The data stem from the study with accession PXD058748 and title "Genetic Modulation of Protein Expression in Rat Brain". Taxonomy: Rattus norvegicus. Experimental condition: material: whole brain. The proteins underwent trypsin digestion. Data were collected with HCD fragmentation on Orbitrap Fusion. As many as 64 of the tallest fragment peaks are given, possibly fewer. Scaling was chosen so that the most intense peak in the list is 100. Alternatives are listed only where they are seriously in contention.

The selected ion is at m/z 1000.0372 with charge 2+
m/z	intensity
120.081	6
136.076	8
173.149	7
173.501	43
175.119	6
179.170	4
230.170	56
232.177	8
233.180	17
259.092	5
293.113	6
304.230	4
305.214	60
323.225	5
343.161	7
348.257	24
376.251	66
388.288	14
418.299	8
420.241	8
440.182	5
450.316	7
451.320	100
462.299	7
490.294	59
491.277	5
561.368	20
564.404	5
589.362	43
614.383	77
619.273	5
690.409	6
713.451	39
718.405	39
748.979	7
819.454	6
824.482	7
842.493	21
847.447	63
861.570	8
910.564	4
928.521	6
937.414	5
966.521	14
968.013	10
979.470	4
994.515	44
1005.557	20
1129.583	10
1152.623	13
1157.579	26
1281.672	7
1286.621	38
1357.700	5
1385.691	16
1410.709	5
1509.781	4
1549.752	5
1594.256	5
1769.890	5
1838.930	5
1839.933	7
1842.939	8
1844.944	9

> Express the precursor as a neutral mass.
1998.060 Da. Working: subtract the proton mass 1.00728 from the m/z, then multiply by 2.

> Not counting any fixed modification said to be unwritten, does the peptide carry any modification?
Yes, namely a TMTpro tag on the N-terminus and a TMTpro tag on K11.

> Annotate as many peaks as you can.
immonium F at 120.081 | immonium Y at 136.076 | internal-EE at 259.092 | internal-YE at 293.113 | whole tag at 305.214 | internal-NVE at 343.161 | a1 at 348.257 | b1 at 376.251 | internal-EFY at 440.182 | y1 at 451.320 | a2 at 462.299 | b2 at 490.294 | a3 at 561.368 | b3 at 589.362 | y2 at 614.383 | a4 at 690.409 | y3 at 713.451 | b4 at 718.405 | a5 at 819.454 | y4-H2O at 824.482 | y4 at 842.493 | b5 at 847.447 | a6 at 966.521 | b6 at 994.515 | y5 at 1005.557 | a7 at 1129.583 | y6 at 1152.623 | b7 at 1157.579 | y7 at 1281.672 | b8 at 1286.621 | a9 at 1357.700 | b9 at 1385.691 | y8 at 1410.709 | y9 at 1509.781

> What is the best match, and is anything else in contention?
1. [TMTpro]-ANVEEFYEVYK[TMTpro], probability 0.99